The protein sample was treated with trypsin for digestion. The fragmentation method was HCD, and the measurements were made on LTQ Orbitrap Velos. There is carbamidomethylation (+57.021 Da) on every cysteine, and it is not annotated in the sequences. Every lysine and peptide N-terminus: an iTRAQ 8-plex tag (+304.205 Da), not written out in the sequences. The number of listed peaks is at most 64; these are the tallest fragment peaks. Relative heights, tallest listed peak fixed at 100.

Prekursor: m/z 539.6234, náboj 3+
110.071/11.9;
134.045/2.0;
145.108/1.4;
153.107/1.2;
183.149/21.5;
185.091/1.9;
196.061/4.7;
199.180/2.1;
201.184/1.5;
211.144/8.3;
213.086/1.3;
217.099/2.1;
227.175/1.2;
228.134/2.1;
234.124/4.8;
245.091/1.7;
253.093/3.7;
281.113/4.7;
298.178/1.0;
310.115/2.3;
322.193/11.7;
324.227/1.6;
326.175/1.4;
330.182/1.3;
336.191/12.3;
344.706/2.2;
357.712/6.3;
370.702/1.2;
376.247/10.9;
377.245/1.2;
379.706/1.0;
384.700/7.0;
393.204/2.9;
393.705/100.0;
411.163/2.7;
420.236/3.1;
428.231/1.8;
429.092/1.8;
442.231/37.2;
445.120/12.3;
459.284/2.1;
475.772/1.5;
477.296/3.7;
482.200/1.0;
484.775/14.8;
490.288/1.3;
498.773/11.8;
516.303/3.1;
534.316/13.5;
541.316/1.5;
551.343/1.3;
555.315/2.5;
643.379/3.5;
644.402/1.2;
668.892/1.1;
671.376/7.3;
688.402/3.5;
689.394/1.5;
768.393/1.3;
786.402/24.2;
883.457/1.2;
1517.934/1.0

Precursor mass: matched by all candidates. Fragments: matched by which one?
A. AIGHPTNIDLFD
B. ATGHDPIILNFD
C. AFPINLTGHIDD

B

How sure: almost certain
Ion assignments:
- b5^2, 393.705
- b6^2, 442.231
- b5, 786.402
- int. PI-CO, 183.149
- b3, 534.316
- b4^2, 336.191
- imm. H, 110.071
- b7^2, 498.773
- b1, 376.247
- int. PI, 211.144
- b4, 671.376
- b5-H2O^2, 384.700
- y2, 281.113
- b2, 477.296
- int. HD, 253.093
- a4, 643.379
- b3-H2O, 516.303
- int. TGHD, 411.163
- b8^2, 555.315
- int. GHD, 310.115
- int. LN, 228.134
- b2-H2O, 459.284
- int. II-CO, 199.180
- y1, 134.045
- int. DP-CO, 185.091
- int. PII, 324.227
- int. DPI, 326.175
- int. DP, 213.086
- b5-H2O, 768.393
- b1 iso1, 377.245
- int. II, 227.175
- b6, 883.457